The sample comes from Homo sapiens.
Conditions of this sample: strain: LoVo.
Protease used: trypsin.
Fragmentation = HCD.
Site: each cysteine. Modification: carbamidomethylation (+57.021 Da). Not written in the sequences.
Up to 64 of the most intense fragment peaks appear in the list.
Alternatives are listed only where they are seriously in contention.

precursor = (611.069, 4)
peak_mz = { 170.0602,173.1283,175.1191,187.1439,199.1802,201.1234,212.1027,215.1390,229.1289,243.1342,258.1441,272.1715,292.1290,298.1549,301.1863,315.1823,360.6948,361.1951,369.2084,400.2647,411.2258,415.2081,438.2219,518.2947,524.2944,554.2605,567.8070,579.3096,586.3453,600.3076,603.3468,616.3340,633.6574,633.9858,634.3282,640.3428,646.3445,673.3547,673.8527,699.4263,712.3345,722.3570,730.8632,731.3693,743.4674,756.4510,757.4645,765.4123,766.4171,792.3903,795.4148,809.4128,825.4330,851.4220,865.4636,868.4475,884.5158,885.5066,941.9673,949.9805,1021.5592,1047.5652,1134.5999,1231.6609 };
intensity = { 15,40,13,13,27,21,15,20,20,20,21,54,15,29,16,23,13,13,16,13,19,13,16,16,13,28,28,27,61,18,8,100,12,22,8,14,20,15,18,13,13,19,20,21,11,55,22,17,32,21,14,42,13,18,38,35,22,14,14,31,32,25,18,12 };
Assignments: {"616.3340": "y(10)++", "586.3453": "y(4)+", "756.4510": "y(6)+", "272.1715": "y(2)+", "868.4475": "b(7)+", "949.9805": "y(16)++", "554.2605": "int PPMID", "567.8070": "y(9)++", "1047.5652": "y(8)+", "315.1823": "int KW", "884.5158": "y(7)+", "731.3693": "y(12)++ isotope", "730.8632": "y(12)++", "229.1289": "b(2)+", "722.3570": "y(12)-NH3++", "411.2258": "y(10)+++", "673.8527": "y(11)++ isotope", "1134.5999": "y(9)+", "851.4220": "b(7)-NH3+", "369.2084": "b(6)++", "673.3547": "y(11)++", "212.1027": "b(2)-NH3+", "292.1290": "int YQ", "175.1191": "y(1)+", "400.2647": "y(3)+", "699.4263": "y(5)+", "415.2081": "b(3)+", "360.6948": "b(6)-NH3++", "524.2944": "y(8)++", "633.6574": "y(16)+++", "1231.6609": "y(10)+"}
Interpretation: (carb)-GKWKPPMIDNPSYQGIWKPR
Certainty: 0.99
Modifications: carbamylation on the N-terminus | Elemental formula: C113H169N31O28S | Explained intensity: 54% | Cleavages seen: 17 of 19 | Source protein: Calnexin (CANX, P27824) | Position in protein: 381-400 | Observed mass: 2440.247 Da | Order not fixed by the main ion series: G1-K2